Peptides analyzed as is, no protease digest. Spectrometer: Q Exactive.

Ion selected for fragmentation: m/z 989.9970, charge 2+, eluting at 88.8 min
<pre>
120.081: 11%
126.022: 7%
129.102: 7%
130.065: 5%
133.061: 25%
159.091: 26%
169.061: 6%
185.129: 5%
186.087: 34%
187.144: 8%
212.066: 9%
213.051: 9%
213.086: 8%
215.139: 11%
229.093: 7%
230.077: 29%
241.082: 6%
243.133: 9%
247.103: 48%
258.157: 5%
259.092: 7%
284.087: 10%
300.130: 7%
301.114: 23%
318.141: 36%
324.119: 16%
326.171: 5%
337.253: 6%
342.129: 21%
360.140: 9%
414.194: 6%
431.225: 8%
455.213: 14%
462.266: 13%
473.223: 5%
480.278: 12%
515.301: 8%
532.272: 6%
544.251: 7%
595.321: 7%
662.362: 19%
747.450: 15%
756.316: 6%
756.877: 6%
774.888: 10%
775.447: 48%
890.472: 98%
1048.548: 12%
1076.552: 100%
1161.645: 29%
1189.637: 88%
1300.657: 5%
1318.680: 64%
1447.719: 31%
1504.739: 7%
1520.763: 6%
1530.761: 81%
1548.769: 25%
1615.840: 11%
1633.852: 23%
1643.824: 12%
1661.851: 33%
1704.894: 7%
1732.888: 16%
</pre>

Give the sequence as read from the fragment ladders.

In neutral form, the 2+ precursor at m/z 989.9970 has a mass of 1977.979 Da.

The y ladder begins at 19.018 (water plus a proton) and is read from the C-terminus:
y1 133.061: +114.043 = N
y2 247.103: +114.042 = N
y3 318.141: +71.038 = A
y4 431.225: +113.084 = L/I
y5 532.272: +101.047 = T
Between the last y ion and the whole peptide (MH+): 1446.71 = a gap, not read here

The b-ion series, read from the N-terminus, with a start of 1.007 (one proton):
b2 258.157: +257.150 = a gap (could be E + K, or R + T, in either order)
b(n) 662.362: +404.205 = a gap, not read here
b(n) 775.447: +113.085 = L/I
b(n) 890.472: +115.025 = D
b(n) 1076.552: +186.080 = W
b(n) 1189.637: +113.085 = L/I
b(n) 1318.680: +129.043 = E
b(n) 1447.719: +129.039 = E
b(n) 1548.769: +101.050 = T
b(n) 1661.851: +113.082 = L/I
b(n) 1732.888: +71.037 = A
Delta (MH+ - H2O - last b): 228.09 = a gap (could be M + P, or N + N, in either order)

These singly charged ions give only part of the sequence: [gap 257.150][gap 404.205]LDWLEETLANN. Leu and Ile weigh the same, so both are written L.

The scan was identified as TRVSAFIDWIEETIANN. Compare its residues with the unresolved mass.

TR weighs 257.149, for the gap of 257.150.
VSAF weighs 404.206, for the gap of 404.205.
Peptide mass: 1977.980 Da (calculated).

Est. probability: 0.99
Explained peaks: 120.081 is imm. F; 133.061 is y1; 159.091 is imm. W; 185.129 is internal IA; 186.087 is internal AN; 187.144 is internal TI-CO; 215.139 is internal TI; 229.093 is y2-H2O; 230.077 is y2-NH3; 241.082 is internal EE-H2O; 243.133 is internal IE; 247.103 is y2; 258.157 is b2; 259.092 is internal EE; 300.130 is y3-H2O; 301.114 is y3-NH3; 318.141 is y3; 342.129 is internal EET-H2O; 360.140 is internal EET; 414.194 is y4-NH3; 431.225 is y4; 473.223 is internal IEET; 532.272 is y5; 595.321 is b10(2+); 662.362 is b6; 747.450 is a7; 774.888 is b13(2+); 775.447 is b7; 890.472 is b8; 1076.552 is b9; 1161.645 is a10; 1189.637 is b10; 1300.657 is b11-H2O; 1318.680 is b11; 1447.719 is b12; 1530.761 is b13-H2O; 1548.769 is b13; 1633.852 is a14; 1661.851 is b14; 1704.894 is a15; 1732.888 is b15